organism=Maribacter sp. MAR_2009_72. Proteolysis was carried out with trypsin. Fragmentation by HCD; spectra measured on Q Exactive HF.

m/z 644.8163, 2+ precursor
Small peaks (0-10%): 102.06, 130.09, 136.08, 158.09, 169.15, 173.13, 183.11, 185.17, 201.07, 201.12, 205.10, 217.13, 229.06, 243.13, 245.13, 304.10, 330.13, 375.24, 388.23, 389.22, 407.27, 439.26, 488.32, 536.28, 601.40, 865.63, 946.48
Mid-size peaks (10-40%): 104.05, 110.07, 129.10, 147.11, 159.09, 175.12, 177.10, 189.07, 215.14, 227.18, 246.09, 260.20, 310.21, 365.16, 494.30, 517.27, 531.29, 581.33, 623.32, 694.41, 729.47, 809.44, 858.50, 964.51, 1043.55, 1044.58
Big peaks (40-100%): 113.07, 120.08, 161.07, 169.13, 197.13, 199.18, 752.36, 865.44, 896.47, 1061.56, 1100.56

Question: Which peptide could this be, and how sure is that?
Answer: GMGFSDLSSFLK
Certainty: almost certain

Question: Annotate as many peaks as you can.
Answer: y1 147.11, y2 260.20, y3 407.27, y4 494.30, y5 581.33, y6 694.41, y7 809.44, y8 896.47, y9 1043.55, y10 1100.56, b2 189.07, b3 246.09, y1-H2O 129.10, y1-NH3 130.09, a2 161.07, immonium M 104.05, immonium F 120.08
Likely also present: ILPVLESFVDR (2+, m/z 644.37): y1 175.12, b2 227.18, y3 389.22, y4 536.28, y5 623.32, y6 752.36, y7 865.44, y8 964.51, y9 1061.56